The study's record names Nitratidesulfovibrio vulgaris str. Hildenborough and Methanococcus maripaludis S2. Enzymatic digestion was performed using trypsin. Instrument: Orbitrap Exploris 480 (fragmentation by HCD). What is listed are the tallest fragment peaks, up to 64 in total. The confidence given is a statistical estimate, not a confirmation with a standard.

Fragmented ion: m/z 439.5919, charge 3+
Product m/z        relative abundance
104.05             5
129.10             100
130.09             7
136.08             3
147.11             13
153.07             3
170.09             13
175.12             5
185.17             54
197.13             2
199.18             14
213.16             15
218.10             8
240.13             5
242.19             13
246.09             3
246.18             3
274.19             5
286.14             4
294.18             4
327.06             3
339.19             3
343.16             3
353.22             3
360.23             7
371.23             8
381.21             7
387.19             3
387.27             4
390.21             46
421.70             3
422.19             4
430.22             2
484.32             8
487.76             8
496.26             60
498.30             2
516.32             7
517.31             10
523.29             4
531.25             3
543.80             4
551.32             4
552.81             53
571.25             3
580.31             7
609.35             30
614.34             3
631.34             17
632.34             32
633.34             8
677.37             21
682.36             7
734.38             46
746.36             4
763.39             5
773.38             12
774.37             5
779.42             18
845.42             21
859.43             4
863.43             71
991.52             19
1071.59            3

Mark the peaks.
ion	m/z
y1 +K	147.11
y2 +V	246.18
y3 +N	360.23
y4 +Y	523.29
y5 +G	580.31
y6 +P	677.37
y6²⁺	339.19
y7 +G	734.38
y8 +E	863.43
y9 +K	991.52
y9²⁺	496.26
y10²⁺ +L	552.81
y11²⁺ +L	609.35
b2 +VL	213.16
b10	1071.59
y1-H2O	129.10
y1-NH3	130.09
y8-H2O	845.42
y9-NH3²⁺	487.76
y10-H2O²⁺	543.80
a2	185.17
LK internal	242.19
LKE-H2O internal	353.22
LKE internal	371.23
LLKE internal	484.32
imm Y	136.08

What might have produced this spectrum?
VLLKEGPGYNVK
Confidence: 0.99

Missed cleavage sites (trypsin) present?
The enzyme failed to cut after K4, giving a count of 1.